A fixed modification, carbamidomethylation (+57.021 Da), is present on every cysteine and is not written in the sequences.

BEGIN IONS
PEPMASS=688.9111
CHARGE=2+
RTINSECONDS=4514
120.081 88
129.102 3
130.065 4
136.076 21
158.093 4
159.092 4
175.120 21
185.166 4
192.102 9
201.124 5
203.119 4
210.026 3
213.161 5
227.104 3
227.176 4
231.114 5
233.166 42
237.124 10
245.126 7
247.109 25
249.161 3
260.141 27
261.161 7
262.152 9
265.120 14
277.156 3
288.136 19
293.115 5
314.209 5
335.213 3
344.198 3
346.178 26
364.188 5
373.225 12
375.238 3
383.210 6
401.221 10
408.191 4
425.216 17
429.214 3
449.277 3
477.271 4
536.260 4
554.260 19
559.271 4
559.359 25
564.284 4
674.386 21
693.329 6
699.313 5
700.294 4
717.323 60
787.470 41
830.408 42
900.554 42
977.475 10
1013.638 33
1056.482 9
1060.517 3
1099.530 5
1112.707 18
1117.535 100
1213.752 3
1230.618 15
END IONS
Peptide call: YTVLLLDALLSR (confident)
Elemental formula: C64H109N15O18
Share of listed intensity explained: 37%
Bonds covered: 10 of 11
From protein: Pulmonary surfactant-associated protein B (SFTPB, A0A6J2FIS9)
Species: Zalophus californianus
Observed mass: 1375.808 Da
Residues the ladder does not order: A8-L9
Fragment matches: [(900.554, "y(8)"), (787.470, "y(7)"), (1013.638, "y(9)"), (346.178, "b(3)-H2O"), (247.109, "b(2)-H2O"), (559.359, "y(5)"), (674.386, "y(6)"), (175.120, "y(1)"), (136.076, "imm. Y"), (1112.707, "y(10)"), (265.120, "b(2)"), (237.124, "a(2)"), (262.152, "y(2)"), (245.126, "y(2)-NH3"), (364.188, "b(3)"), (314.209, "TVL internal"), (158.093, "y(1)-NH3"), (477.271, "b(4)"), (1213.752, "y(11)"), (375.238, "y(3)"), (449.277, "a(4)")]

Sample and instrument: The biological material was derived from Zalophus californianus. Experimental condition: material: plasma, undepleted. Proteolysis: trypsin. The instrument used was Orbitrap Fusion Lumos.